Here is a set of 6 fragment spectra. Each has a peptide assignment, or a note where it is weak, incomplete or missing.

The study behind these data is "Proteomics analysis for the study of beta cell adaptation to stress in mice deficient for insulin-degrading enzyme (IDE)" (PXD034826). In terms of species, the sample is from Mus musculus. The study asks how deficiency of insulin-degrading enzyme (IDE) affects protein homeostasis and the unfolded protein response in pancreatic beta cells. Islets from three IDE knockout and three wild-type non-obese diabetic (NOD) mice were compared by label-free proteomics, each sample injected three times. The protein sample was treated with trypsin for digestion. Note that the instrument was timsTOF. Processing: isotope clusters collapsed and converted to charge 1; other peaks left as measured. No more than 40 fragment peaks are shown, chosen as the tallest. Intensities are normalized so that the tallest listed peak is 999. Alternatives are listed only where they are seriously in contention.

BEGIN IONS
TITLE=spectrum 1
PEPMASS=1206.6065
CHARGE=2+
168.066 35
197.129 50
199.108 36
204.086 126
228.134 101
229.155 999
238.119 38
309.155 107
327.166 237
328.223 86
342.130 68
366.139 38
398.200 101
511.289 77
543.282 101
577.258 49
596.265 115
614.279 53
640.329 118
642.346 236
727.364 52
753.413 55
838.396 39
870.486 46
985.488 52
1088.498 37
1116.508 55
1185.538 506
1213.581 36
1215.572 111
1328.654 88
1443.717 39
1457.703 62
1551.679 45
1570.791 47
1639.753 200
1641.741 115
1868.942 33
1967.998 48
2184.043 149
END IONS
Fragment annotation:
* 229.155 = y2 +PL
* 328.223 = y3 +V
* 870.486 = y8
* 1443.717 = y13
* 614.279 = b6
* 727.364 = b7 +L
* 2184.043 = b20
* 596.265 = b6-H2O
* 838.396 = b8-H2O
* 309.155 = internal PTQ-H2O
* 327.166 = internal PTQ
* 398.200 = internal PTQA
* 511.289 = internal PTQAL
* 640.329 = internal PTQALE
Proposed sequence: SEPTQALELTEDDIKEDGIVPL
Confidence: highly likely
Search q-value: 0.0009
Precursor neutral mass: 2411.198 Da
Residues whose order the peaks leave open: S1-A6, E8-L9, T10-I14, K15-I19, P21-L22

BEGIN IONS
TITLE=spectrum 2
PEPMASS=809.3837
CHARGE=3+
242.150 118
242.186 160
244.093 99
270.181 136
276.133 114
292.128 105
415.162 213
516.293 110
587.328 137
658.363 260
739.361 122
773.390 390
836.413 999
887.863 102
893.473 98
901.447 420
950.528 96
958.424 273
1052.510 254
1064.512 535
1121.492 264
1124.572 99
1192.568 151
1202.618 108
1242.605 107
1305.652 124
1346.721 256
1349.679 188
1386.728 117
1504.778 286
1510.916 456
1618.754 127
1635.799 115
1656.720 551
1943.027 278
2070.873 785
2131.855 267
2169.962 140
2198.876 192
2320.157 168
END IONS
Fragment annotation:
* 516.293 = y4
* 587.328 = y5 +A
* 658.363 = y6 +A
* 773.390 = y7 +D
* 901.447 = y8 +Q
* 1064.512 = y9 +Y
* 1192.568 = y10 +Q
* 1305.652 = y11 +L
* 958.424 = b10
* 1121.492 = b11 +Y
Proposed sequence: GLFQGDGDPAYLQYQDAANNLR
Confidence: highly likely
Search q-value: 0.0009
Precursor neutral mass: 2425.129 Da
Residues whose order the peaks leave open: G1-A10, N19-R22

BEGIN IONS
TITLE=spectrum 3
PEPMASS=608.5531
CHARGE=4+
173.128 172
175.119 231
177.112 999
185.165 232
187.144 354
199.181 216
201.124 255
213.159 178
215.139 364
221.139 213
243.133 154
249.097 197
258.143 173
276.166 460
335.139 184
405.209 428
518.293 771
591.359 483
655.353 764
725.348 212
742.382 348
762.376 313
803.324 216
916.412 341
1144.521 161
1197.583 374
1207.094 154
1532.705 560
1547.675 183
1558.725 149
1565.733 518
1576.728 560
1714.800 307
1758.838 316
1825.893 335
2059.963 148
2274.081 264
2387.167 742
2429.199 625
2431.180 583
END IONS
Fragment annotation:
* 175.119 = y1 +R
* 276.166 = y2 +T
* 405.209 = y3 +E
* 518.293 = y4 +I
* 655.353 = y5 +H
* 742.382 = y6 +S
* 1825.893 = y17
* 215.139 = b2 +LT
* 1576.728 = b15
* 1558.725 = b15-H2O
* 1758.838 = b17-H2O
* 187.144 = a2
* 2431.180 = prec
Proposed sequence: LTLYDIAHTPGVAADLSHIETR with a calcium ion in place of two protons (+37.947 Da); the site is not settled
Confidence: about even
Precursor neutral mass: 2430.183 Da

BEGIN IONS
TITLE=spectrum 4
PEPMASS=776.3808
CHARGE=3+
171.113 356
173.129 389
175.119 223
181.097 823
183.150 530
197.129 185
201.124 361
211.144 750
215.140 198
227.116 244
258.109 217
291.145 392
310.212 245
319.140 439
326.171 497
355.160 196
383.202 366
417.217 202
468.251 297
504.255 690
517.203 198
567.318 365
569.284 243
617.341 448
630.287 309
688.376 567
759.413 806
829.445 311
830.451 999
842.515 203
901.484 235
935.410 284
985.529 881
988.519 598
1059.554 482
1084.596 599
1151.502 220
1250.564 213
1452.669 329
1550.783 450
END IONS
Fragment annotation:
* 175.119 = y1 +R
* 417.217 = y3 +QN
* 504.255 = y4 +S
* 617.341 = y5 +L
* 688.376 = y6 +A
* 759.413 = y7 +A
* 830.451 = y8 +A
* 901.484 = y9 +A
* 988.519 = y10 +S
* 1059.554 = y11 +A
* 319.140 = b2 +(cam)-NF
* 935.410 = b8
* 517.203 = b4-H2O
* 630.287 = b5-H2O
* 1151.502 = b10-H2O
* 1250.564 = b11-H2O
* 291.145 = a2
* 171.113 = internal VA
* 173.129 = internal SL-CO
* 201.124 = internal SL
Proposed sequence: (cam)-NFESLSEAFSVASAAAALSQNR
Confidence: about even
Precursor neutral mass: 2326.121 Da

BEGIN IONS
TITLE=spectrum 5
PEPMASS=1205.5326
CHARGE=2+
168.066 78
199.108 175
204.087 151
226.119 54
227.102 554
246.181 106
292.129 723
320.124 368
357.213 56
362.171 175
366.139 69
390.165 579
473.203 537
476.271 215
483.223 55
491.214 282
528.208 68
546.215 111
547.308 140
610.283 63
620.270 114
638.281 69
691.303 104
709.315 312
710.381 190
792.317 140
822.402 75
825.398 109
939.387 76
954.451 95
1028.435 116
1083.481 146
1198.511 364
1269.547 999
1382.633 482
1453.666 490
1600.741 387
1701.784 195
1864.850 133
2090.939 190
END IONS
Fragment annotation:
* 246.181 = y2 +VK
* 476.271 = y4 +TE
* 547.308 = y5 +A
* 825.398 = y7 +DY
* 1083.481 = y9 +EE
* 1198.511 = y10 +D
* 1269.547 = y11 +A
* 1382.633 = y12 +I
* 1453.666 = y13 +A
* 1600.741 = y14 +F
* 1701.784 = y15 +T
* 1864.850 = y16 +Y
* 2090.939 = y18 +PE
* 320.124 = b2 +(cam)-DF
* 546.215 = b4 +PE
* 1028.435 = b8
* 357.213 = y3-H2O
* 528.208 = b4-H2O
* 792.317 = b6-H2O
* 939.387 = b7-H2O
* 292.129 = a2
* 199.108 = internal PE-CO
* 227.102 = internal PE
* 390.165 = internal PEY
* 483.223 = internal YTFA
* 491.214 = internal PEYT
* 638.281 = internal PEYTF
* 709.315 = internal PEYTFA
Proposed sequence: (cam)-DFPEYTFAIADEEDYATEVK
Confidence: less likely
Not ruled out: D(cam)FPEYTFAIADEEDYATEVK (less likely)
The peaks do not settle the modification site.
Precursor neutral mass: 2409.051 Da

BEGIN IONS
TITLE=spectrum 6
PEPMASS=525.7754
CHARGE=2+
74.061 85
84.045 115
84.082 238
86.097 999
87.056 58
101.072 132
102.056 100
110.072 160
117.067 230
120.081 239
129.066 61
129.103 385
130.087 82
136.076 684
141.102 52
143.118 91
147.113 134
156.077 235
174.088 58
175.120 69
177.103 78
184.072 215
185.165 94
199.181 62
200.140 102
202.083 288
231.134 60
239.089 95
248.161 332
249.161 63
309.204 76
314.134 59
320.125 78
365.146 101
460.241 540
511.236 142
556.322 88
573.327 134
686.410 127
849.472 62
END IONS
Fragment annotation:
* 147.113 = y1 +K
* 248.161 = y2 +T
* 460.241 = y4 +PD
* 573.327 = y5 +L
* 686.410 = y6 +L
* 849.472 = y7 +Y
* 202.083 = b2 +(cam)-SG
* 365.146 = b3 +Y
* 129.103 = y1-H2O
* 130.087 = y1-NH3
* 231.134 = y2-NH3
* 184.072 = b2-H2O
* 117.067 = a1
* 174.088 = a2
* 314.134 = internal PDT
* 74.061 = immonium T
* 84.082 = immonium K-NH3
* 86.097 = immonium L/I
* 136.076 = immonium Y
Proposed sequence: (cam)-SGYLLPDTK
Confidence: more likely than not
Precursor neutral mass: 1049.536 Da